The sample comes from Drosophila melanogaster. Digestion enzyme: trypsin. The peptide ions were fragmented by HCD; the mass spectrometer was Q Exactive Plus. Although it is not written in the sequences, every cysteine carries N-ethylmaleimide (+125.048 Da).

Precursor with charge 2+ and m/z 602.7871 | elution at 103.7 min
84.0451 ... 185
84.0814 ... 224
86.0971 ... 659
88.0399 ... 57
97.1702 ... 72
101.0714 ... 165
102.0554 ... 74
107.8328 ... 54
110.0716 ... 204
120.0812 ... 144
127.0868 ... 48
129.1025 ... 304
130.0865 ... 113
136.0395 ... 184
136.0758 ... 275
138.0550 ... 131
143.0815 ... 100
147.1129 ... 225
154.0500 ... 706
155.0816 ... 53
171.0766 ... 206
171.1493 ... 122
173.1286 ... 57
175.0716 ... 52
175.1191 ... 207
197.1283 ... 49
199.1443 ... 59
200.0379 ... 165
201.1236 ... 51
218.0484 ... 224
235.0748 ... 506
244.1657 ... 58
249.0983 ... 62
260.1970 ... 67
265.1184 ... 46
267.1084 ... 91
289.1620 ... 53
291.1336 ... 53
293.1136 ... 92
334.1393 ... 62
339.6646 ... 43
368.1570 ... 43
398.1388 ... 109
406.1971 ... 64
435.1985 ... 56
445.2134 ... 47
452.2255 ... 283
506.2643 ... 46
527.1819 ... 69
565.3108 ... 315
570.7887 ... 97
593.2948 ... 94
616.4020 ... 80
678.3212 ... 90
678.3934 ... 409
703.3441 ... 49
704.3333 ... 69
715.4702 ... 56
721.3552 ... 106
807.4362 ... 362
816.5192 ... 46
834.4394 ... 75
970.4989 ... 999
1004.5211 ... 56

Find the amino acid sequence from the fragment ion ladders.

The precursor's neutral mass is 1203.560 Da, given m/z 602.7871 and charge 2+.

From a start of water plus a proton (19.018), the y ions read from the C-terminal end:
y1 175.1191: +156.1013 = R
y2 289.1620: +114.0429 = N
y3 452.2255: +163.0635 = Y
y4 565.3108: +113.0853 = L/I
y5 678.3934: +113.0826 = L/I
y6 807.4362: +129.0428 = E
y7 970.4989: +163.0627 = Y
Last y -> MH+ (whole peptide): 234.07 = perhaps M(+15.99) + S (order unknown)

The b-ion series, read from the N-terminus, with a start of 1.007 (one proton):
b2 235.0748: +234.0675 = perhaps M(+15.99) + S (order unknown)
b3 398.1388: +163.0640 = Y
b4 527.1819: +129.0431 = E

So far the sequence reads [234.0675]YELLYNR, with masses in place of the unread parts. Read L as L or I.

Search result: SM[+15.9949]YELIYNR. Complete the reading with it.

234.0675 Da is SM[+15.9949], whose residues add up to 234.067.
The whole peptide comes to 1203.559 Da, against 1203.560 measured.

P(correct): 99%
Matched peaks: 84.0451 [immonium E-H2O], 86.0971 [immonium L/I], 102.0554 [immonium E], 136.0758 [immonium Y], 171.0766 [b(2)-CH4SO], 175.1191 [y(1)], 235.0748 [b(2)], 265.1184 [int(YE-CO)], 289.1620 [y(2)], 293.1136 [int(YE)], 334.1393 [b(3)-CH4SO], 398.1388 [b(3)], 406.1971 [int(YEL)], 435.1985 [y(3)-NH3], 452.2255 [y(3)], 527.1819 [b(4)], 565.3108 [y(4)], 570.7887 [precursor-CH4SO 2+], 678.3934 [y(5)], 807.4362 [y(6)], 970.4989 [y(7)]